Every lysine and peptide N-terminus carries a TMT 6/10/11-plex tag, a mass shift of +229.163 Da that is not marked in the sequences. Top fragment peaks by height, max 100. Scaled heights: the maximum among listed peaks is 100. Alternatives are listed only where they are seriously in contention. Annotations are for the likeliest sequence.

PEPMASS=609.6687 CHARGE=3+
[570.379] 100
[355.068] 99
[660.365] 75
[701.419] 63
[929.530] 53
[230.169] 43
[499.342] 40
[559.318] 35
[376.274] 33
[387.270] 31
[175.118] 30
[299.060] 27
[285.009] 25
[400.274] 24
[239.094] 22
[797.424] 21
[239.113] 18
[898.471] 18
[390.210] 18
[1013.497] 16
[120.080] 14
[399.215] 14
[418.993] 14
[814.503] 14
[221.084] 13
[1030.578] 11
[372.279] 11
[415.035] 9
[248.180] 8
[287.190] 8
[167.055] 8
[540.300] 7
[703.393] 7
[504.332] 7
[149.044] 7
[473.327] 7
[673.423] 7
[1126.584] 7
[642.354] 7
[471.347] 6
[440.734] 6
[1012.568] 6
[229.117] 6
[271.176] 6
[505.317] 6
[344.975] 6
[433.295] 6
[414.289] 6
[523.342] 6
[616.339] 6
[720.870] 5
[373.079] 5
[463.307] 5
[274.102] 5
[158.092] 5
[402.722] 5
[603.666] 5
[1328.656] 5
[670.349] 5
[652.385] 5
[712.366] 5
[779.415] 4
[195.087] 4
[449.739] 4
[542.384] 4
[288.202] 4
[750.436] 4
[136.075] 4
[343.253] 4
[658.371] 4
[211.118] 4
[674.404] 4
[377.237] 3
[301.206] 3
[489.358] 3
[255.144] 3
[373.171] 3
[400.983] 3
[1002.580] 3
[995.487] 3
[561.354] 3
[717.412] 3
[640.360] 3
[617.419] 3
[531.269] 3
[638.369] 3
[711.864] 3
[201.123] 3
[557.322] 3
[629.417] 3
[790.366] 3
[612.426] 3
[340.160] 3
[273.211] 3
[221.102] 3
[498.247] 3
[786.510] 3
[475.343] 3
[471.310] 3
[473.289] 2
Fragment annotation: 570.38: b4, 660.37: y6, 701.42: b5, 929.53: b7, 230.17: whole tag, 499.34: b3, 559.32: y5, 387.27: y3, 175.12: y1, 400.27: b2, 797.42: y7, 239.11: internal TH, 898.47: y8, 390.21: y7-18^2, 1013.50: y9, 399.22: y7^2, 814.50: b6, 1030.58: b8, 372.28: a2, 287.19: b1, 673.42: a5, 1126.58: y10, 642.35: y6-18, 471.35: a3, 440.73: y8-18^2, 1012.57: b8-18, 229.12: internal LD, 271.18: y2-17, 720.87: b12^2, 274.10: internal TGD, 158.09: y1-17, 603.67: prec-18^3, 1328.66: y12, 712.37: b12-18^2 13C, 779.42: y7-18, 449.74: y8^2, 542.38: a4, 288.20: y2, 211.12: internal TH-28, 373.17: internal TGDV, 1002.58: a8, 995.49: y9-18, 711.86: b12-18^2, 201.12: internal LD-28, 340.16: internal THT, 221.10: internal TH-18, 498.25: y9-18^2, 786.51: a6
Possible peptides:
1) GLVAMLDTHTGDVLR (confidence 0.99)
Calculated monoisotopic mass: 1825.9923 Da
Precursor mass error: -4.4 ppm
Explained intensity: 63%
Bonds covered: 13 of 14
Protein match: Vacuolar protein sorting-associated protein 8 homolog (Vps8, Q9VRX2)
Location: 182-196
Protein's organism: Drosophila melanogaster
Neutral mass: 1825.984 Da

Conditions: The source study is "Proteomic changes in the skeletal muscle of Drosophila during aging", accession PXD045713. Organism of origin: Drosophila melanogaster. Digestion enzyme: trypsin. Instrument: Orbitrap Fusion (fragmentation by HCD).